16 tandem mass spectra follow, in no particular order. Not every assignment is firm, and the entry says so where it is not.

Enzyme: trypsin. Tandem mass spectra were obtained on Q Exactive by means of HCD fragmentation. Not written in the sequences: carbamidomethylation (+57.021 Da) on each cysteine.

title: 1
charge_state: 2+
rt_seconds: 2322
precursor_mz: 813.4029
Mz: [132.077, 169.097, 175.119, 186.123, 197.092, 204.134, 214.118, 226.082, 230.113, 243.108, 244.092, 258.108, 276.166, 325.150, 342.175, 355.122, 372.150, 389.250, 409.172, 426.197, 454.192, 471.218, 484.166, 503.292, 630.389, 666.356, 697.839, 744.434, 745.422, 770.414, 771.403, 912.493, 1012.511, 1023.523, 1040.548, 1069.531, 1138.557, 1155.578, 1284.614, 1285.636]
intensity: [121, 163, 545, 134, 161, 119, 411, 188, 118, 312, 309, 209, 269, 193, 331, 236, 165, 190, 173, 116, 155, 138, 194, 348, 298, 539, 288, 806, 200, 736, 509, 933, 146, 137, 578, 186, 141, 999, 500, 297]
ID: VNQEN[Deamidated]QVFYNLTR
Estimated confidence: high, 99%
Not ruled out: none found
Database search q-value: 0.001
Labelled peaks: 175.119 -> y1, 276.166 -> y2, 389.250 -> y3, 503.292 -> y4, 666.356 -> y5, 912.493 -> y7, 1040.548 -> y8, 1155.578 -> y9, 1284.614 -> y10, 214.118 -> b2, 342.175 -> b3, 471.218 -> b4, 1023.523 -> y8-NH3, 1138.557 -> y9-NH3, 697.839 -> y11-H2O²⁺, 197.092 -> b2-NH3, 325.150 -> b3-NH3, 454.192 -> b4-NH3, 186.123 -> a2, 230.113 -> int. QE-CO, 243.108 -> int. NQ, 244.092 -> int. N[Deamidated]Q, 258.108 -> int. QE, 372.150 -> int. NQE

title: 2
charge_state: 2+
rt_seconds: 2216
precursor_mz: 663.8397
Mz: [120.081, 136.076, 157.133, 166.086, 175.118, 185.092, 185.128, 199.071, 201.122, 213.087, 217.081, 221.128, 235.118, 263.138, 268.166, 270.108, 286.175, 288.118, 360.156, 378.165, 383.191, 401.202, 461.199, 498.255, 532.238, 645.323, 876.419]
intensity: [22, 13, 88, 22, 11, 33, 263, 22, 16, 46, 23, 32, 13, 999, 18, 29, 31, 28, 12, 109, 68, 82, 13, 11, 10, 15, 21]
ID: unknown

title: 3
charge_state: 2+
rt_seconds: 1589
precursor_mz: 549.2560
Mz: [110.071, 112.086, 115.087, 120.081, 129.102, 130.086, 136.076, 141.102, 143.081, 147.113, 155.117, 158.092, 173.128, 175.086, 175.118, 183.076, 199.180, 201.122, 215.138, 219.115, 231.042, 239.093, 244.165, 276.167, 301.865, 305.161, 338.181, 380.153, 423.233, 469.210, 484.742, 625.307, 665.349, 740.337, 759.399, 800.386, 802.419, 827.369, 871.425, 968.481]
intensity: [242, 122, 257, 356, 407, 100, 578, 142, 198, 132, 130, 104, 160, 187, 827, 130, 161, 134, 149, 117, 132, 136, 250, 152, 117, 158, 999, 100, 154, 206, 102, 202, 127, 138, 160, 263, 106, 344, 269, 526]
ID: AAQSDW[Oxidation]FTR
Estimated confidence: medium, 75%
Not ruled out: none found
Labelled peaks: 175.118 -> y1, 276.167 -> y2, 423.233 -> y3, 625.307 -> y4, 740.337 -> y5, 827.369 -> y6, 143.081 -> b2, 158.092 -> y1-NH3, 469.210 -> y7-H2O²⁺, 115.087 -> a2, 112.086 -> immonium R-NH3, 120.081 -> immonium F

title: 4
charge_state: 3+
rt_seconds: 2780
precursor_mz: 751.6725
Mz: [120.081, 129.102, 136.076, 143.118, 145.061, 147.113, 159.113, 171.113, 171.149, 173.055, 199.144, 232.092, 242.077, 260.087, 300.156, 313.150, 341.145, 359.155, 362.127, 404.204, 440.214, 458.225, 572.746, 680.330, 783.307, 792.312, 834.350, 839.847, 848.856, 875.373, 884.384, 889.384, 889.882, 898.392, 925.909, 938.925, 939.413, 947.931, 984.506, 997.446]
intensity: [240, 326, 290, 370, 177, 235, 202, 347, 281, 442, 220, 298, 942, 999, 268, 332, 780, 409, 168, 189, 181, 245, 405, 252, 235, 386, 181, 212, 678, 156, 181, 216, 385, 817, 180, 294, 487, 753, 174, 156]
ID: DGSVVVLGYTDAVGSDQYNQK, carrying a calcium ion in place of two protons (+37.947 Da) at an undetermined site
Estimated confidence: low, 40%
Not ruled out: none found
Labelled peaks: 147.113 -> y1, 680.330 -> y5, 939.413 -> y8, 792.312 -> y14²⁺, 848.856 -> y15²⁺, 898.392 -> y16²⁺, 947.931 -> y17²⁺, 997.446 -> y18²⁺, 173.055 -> b2, 260.087 -> b3, 359.155 -> b4, 458.225 -> b5, 129.102 -> y1-H2O, 783.307 -> y14-H2O²⁺, 839.847 -> y15-H2O²⁺, 889.384 -> y16-H2O²⁺, 889.882 -> y16-NH3²⁺, 938.925 -> y17-H2O²⁺, 242.077 -> b3-H2O, 341.145 -> b4-H2O, 440.214 -> b5-H2O, 145.061 -> a2, 232.092 -> a3, 143.118 -> int. LG-CO, 171.113 -> int. LG, 171.149 -> int. VV-CO, 199.144 -> int. VV, 136.076 -> immonium Y

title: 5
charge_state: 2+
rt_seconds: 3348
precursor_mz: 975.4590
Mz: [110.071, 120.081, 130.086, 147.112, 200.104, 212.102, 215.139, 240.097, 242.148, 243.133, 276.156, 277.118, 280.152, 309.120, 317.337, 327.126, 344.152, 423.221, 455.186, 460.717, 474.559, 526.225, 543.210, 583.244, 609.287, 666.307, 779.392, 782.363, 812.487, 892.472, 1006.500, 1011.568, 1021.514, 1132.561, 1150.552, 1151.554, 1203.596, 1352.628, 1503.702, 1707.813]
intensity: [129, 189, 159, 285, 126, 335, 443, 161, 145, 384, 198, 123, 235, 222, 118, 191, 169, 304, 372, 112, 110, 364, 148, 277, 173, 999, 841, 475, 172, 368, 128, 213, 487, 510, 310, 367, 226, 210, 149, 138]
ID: IESGPNW[Oxidation]EEILGGEFEK
Estimated confidence: medium, 75%
Not ruled out: none found
Labelled peaks: 147.112 -> y1, 276.156 -> y2, 423.221 -> y3, 609.287 -> y5, 666.307 -> y6, 779.392 -> y7, 892.472 -> y8, 1021.514 -> y9, 1150.552 -> y10, 1352.628 -> y11, 782.363 -> y13²⁺, 243.133 -> b2, 130.086 -> y1-NH3, 215.139 -> a2, 212.102 -> int. PN, 277.118 -> int. EF, 120.081 -> immonium F, 1151.554 -> y10 13C

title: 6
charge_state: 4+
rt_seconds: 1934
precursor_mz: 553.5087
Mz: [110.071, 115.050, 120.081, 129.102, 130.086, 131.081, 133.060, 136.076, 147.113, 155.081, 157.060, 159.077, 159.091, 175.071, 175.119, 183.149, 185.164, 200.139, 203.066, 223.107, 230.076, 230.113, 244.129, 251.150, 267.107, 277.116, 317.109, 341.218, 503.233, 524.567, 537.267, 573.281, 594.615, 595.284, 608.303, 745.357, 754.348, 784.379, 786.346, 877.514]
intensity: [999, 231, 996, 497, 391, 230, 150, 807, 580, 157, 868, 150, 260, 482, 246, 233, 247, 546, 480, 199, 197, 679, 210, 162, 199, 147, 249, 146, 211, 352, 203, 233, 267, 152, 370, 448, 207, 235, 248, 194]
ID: SDNLPLHEN[Deamidated]GM[Oxidation]QIHAFAGDK
Estimated confidence: medium, 75%
Not ruled out: none found
Labelled peaks: 147.113 -> y1, 537.267 -> y5, 608.303 -> y6, 745.357 -> y7, 786.346 -> y14²⁺, 524.567 -> y14³⁺, 594.615 -> y16³⁺, 203.066 -> b2, 317.109 -> b3, 129.102 -> y1-H2O, 130.086 -> y1-NH3, 244.129 -> y2-H2O, 754.348 -> y14-CH4SO²⁺, 175.071 -> a2, 230.076 -> int. DN, 251.150 -> int. LH, 267.107 -> int. HE, 110.071 -> immonium H, 120.081 -> immonium F

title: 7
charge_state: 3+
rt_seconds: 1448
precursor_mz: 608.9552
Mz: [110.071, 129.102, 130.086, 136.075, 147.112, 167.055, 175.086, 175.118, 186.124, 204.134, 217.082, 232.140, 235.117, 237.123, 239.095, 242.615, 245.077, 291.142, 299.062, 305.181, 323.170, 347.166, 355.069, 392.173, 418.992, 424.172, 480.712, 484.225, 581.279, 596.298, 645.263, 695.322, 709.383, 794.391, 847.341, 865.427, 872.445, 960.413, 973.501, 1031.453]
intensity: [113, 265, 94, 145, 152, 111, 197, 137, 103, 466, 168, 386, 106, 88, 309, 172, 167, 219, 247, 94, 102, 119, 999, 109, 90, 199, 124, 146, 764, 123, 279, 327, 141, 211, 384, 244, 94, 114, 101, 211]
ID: M[Oxidation]DRPEW[Oxidation]IAVNPHDGR
Estimated confidence: medium, 70%
Not ruled out: none found
Labelled peaks: 175.118 -> y1, 232.140 -> y2, 347.166 -> y3, 484.225 -> y4, 242.615 -> y4²⁺, 581.279 -> y5, 291.142 -> y5²⁺, 695.322 -> y6, 794.391 -> y7, 865.427 -> y8, 645.263 -> b5, 847.341 -> b6, 424.172 -> b6²⁺, 960.413 -> b7, 480.712 -> b7²⁺, 1031.453 -> b8, 235.117 -> int. PH, 110.071 -> immonium H

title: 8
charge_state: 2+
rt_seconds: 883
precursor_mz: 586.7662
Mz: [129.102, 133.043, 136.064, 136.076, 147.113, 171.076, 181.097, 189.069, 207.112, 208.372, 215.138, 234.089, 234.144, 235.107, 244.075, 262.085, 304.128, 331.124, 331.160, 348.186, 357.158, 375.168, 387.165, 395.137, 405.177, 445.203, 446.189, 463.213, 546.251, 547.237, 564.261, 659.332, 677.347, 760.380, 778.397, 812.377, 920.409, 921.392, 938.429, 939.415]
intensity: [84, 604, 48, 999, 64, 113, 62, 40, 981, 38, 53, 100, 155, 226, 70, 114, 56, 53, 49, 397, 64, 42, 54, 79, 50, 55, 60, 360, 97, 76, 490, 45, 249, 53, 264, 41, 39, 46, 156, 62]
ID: AYCTLTN[Deamidated]NSK
Estimated confidence: fairly high, 90%
Not ruled out: AYCTLTNN[Deamidated]SK - very low, 10%
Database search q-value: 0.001
Labelled peaks (top candidate): 147.113 -> y1, 234.144 -> y2, 348.186 -> y3, 463.213 -> y4, 564.261 -> y5, 677.347 -> y6, 778.397 -> y7, 938.429 -> y8, 235.107 -> b2, 395.137 -> b3, 129.102 -> y1-H2O, 331.160 -> y3-NH3, 445.203 -> y4-H2O, 446.189 -> y4-NH3, 546.251 -> y5-H2O, 547.237 -> y5-NH3, 659.332 -> y6-H2O, 760.380 -> y7-H2O, 920.409 -> y8-H2O, 207.112 -> a2, 215.138 -> int. TL, 234.089 -> int. CT-CO, 244.075 -> int. CT-H2O, 262.085 -> int. CT, 331.124 -> int. TN[Deamidated]N, 357.158 -> int. CTL-H2O, 375.168 -> int. CTL, 133.043 -> immonium C(cam), 136.076 -> immonium Y

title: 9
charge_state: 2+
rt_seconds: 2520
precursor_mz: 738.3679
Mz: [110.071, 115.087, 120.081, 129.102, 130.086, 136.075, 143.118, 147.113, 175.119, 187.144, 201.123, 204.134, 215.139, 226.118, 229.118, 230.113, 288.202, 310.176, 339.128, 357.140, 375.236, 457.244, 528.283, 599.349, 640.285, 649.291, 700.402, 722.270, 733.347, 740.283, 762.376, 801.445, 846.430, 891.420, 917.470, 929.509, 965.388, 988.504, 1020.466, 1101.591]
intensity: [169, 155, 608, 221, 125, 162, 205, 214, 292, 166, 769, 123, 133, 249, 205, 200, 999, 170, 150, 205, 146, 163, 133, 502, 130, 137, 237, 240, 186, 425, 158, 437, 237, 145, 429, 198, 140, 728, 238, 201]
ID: TN[Deamidated]GTIAALNEDLSR
Estimated confidence: high, 98%
Not ruled out: none found
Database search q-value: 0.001
Labelled peaks: 175.119 -> y1, 375.236 -> y3, 733.347 -> y6, 846.430 -> y7, 917.470 -> y8, 988.504 -> y9, 1101.591 -> y10, 357.140 -> b4-H2O

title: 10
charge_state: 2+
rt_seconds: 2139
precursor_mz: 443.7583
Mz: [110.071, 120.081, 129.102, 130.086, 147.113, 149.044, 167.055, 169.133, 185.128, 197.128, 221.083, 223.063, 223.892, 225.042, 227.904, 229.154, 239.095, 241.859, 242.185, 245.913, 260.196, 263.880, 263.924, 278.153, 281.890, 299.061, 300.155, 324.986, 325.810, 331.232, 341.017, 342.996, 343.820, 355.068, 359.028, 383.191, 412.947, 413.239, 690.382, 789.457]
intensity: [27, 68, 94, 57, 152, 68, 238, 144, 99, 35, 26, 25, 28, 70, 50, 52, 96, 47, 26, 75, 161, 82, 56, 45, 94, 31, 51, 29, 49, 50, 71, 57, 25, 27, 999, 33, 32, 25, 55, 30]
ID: PVADILMK
Estimated confidence: fairly high, 85%
Not ruled out: none found
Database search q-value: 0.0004
Labelled peaks: 147.113 -> y1, 278.153 -> y2, 690.382 -> y6, 789.457 -> y7, 197.128 -> b2, 383.191 -> b4, 129.102 -> y1-H2O, 130.086 -> y1-NH3, 169.133 -> a2

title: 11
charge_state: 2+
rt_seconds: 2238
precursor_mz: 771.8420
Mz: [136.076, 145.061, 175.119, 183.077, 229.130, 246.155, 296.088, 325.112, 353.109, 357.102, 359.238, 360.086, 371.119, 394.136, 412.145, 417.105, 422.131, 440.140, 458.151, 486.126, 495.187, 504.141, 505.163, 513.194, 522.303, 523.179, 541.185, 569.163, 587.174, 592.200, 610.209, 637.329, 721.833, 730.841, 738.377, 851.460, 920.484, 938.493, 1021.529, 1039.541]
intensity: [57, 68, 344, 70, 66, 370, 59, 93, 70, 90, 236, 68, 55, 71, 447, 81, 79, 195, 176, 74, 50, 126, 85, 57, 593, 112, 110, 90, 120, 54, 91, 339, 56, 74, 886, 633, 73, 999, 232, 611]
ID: SGD[Dehydrated]DM[Oxidation]TSLTDYIAR
Estimated confidence: low, 40%
Not ruled out: SGDD[Dehydrated]M[Oxidation]TSLTDYIAR - low, 40%; S[Dehydrated]GDDM[Oxidation]TSLTDYIAR - very low, 5%
Labelled peaks (top candidate): 175.119 -> y1, 246.155 -> y2, 359.238 -> y3, 522.303 -> y4, 637.329 -> y5, 738.377 -> y6, 851.460 -> y7, 938.493 -> y8, 1039.541 -> y9, 145.061 -> b2, 357.102 -> b4, 504.141 -> b5, 229.130 -> y2-NH3, 920.484 -> y8-H2O, 1021.529 -> y9-H2O, 440.140 -> b5-CH4SO, 486.126 -> b5-H2O, 541.185 -> b6-CH4SO, 587.174 -> b6-H2O, 360.086 -> int. D[Dehydrated]DM[Oxidation], 417.105 -> int. GD[Dehydrated]DM[Oxidation], 136.076 -> immonium Y

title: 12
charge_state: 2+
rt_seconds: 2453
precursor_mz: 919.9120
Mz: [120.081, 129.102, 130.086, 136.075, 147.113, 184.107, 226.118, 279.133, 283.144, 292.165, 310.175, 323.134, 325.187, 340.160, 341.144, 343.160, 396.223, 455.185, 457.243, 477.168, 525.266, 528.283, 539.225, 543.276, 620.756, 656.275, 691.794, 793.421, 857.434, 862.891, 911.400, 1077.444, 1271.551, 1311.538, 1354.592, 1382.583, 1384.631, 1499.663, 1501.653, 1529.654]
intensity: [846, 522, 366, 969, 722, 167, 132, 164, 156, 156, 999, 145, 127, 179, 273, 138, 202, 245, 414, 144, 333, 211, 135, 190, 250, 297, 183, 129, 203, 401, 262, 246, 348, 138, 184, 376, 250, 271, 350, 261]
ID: NPQDITQEEYAAFYK, carrying a sodium ion in place of a proton (+21.982 Da) at an undetermined site
Estimated confidence: fairly high, 90%
Not ruled out: none found
Protein's organism: Verticillium dahliae
Labelled peaks: 147.113 -> y1, 310.175 -> y2, 457.243 -> y3, 528.283 -> y4, 1271.551 -> y10, 1384.631 -> y11, 1499.663 -> y12, 862.891 -> y14²⁺, 340.160 -> b3, 455.185 -> b4, 1077.444 -> b9, 1311.538 -> b11, 1382.583 -> b12, 1529.654 -> b13, 129.102 -> y1-H2O, 130.086 -> y1-NH3, 292.165 -> y2-H2O, 323.134 -> b3-NH3, 184.107 -> a2, 1354.592 -> a12, 1501.653 -> a13, 911.400 -> precursor-NH3²⁺, 226.118 -> int. PQ, 341.144 -> int. PQD, 120.081 -> immonium F, 136.075 -> immonium Y

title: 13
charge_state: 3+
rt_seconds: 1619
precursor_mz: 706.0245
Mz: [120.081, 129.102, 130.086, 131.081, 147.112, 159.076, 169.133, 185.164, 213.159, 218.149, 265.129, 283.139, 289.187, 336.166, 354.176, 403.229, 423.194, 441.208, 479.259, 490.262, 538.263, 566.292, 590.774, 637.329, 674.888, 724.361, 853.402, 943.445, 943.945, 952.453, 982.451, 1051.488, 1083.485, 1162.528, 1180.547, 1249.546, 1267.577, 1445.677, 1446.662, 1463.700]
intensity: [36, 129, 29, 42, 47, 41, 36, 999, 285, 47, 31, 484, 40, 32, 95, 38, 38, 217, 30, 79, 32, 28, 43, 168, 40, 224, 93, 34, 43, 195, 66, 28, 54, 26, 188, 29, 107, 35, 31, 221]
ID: LVSAD[Dehydrated]GKPVSPTEESFSNAAK
Estimated confidence: low, 60%
Not ruled out: LVS[Dehydrated]ADGKPVSPTEESFSNAAK - very low, 20%
Labelled peaks (top candidate): 147.112 -> y1, 218.149 -> y2, 289.187 -> y3, 403.229 -> y4, 490.262 -> y5, 637.329 -> y6, 724.361 -> y7, 853.402 -> y8, 982.451 -> y9, 1083.485 -> y10, 1180.547 -> y11, 590.774 -> y11²⁺, 1267.577 -> y12, 1463.700 -> y14, 952.453 -> y19²⁺, 213.159 -> b2, 129.102 -> y1-H2O, 130.086 -> y1-NH3, 1162.528 -> y11-H2O, 1445.677 -> y14-H2O, 1446.662 -> y14-NH3, 943.445 -> y19-H2O²⁺, 943.945 -> y19-NH3²⁺, 185.164 -> a2, 131.081 -> int. SA-CO, 159.076 -> int. SA, 283.139 -> int. D[Dehydrated]GK, 354.176 -> int. AD[Dehydrated]GK, 120.081 -> immonium F

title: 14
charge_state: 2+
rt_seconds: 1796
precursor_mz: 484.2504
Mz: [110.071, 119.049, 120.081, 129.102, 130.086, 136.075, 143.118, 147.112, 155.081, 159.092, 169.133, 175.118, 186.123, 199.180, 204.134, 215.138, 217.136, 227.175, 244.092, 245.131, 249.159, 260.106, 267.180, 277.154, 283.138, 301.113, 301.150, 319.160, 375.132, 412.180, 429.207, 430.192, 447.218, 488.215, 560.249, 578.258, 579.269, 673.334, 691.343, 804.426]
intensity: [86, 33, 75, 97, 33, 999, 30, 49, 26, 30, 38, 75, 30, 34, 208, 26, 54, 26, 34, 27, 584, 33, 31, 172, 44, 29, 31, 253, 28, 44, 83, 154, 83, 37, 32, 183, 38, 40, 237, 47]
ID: YLLMQN[Deamidated]GK
Estimated confidence: high, 99%
Not ruled out: none found
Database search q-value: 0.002
Labelled peaks: 147.112 -> y1, 204.134 -> y2, 319.160 -> y3, 447.218 -> y4, 578.258 -> y5, 691.343 -> y6, 804.426 -> y7, 277.154 -> b2, 129.102 -> y1-H2O, 130.086 -> y1-NH3, 186.123 -> y2-H2O, 301.150 -> y3-H2O, 429.207 -> y4-H2O, 430.192 -> y4-NH3, 249.159 -> a2, 199.180 -> int. LL-CO, 217.136 -> int. LM-CO, 227.175 -> int. LL, 244.092 -> int. QN[Deamidated], 245.131 -> int. LM, 260.106 -> int. MQ, 301.113 -> int. QN[Deamidated]G, 375.132 -> int. MQN[Deamidated], 488.215 -> int. LMQN[Deamidated], 136.075 -> immonium Y

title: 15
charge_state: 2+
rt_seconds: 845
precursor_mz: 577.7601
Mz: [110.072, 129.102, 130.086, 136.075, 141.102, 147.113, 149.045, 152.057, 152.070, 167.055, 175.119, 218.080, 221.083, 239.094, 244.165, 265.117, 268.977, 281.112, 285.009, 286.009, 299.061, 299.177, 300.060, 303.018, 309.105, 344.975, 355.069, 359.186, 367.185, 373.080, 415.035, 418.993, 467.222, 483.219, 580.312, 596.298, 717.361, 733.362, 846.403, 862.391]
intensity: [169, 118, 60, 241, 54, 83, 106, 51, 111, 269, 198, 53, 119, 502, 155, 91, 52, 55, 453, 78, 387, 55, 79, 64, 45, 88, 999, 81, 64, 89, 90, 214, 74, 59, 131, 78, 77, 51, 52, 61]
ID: none found

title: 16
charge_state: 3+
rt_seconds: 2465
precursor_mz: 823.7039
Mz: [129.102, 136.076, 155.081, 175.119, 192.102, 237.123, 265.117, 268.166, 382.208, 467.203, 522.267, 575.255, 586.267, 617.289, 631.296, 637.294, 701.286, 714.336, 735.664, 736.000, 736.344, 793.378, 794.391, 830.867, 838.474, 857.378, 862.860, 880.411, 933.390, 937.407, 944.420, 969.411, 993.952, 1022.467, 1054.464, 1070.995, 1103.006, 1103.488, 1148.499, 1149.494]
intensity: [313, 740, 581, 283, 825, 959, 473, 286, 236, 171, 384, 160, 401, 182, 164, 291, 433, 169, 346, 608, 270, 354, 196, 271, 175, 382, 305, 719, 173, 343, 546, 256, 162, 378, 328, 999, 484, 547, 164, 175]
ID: YTPGLNVNSNDASGLSGVDYTM[Oxidation]R plus a sodium ion in place of a proton (+21.982 Da), site not determined
Estimated confidence: low, 40%
Not ruled out: none found
Labelled peaks: 175.119 -> y1, 586.267 -> y4, 701.286 -> y5, 857.378 -> y7, 944.420 -> y8, 862.860 -> y16²⁺, 969.411 -> y18²⁺, 1054.464 -> y20²⁺, 1103.006 -> y21²⁺, 735.664 -> y21³⁺, 265.117 -> b2, 522.267 -> y4-CH4SO, 637.294 -> y5-CH4SO, 793.378 -> y7-CH4SO, 880.411 -> y8-CH4SO, 1022.467 -> y20-CH4SO²⁺, 1070.995 -> y21-CH4SO²⁺, 237.123 -> a2, 268.166 -> int. PGL, 382.208 -> int. PGLN, 136.076 -> immonium Y, 736.000 -> y21³⁺ 13C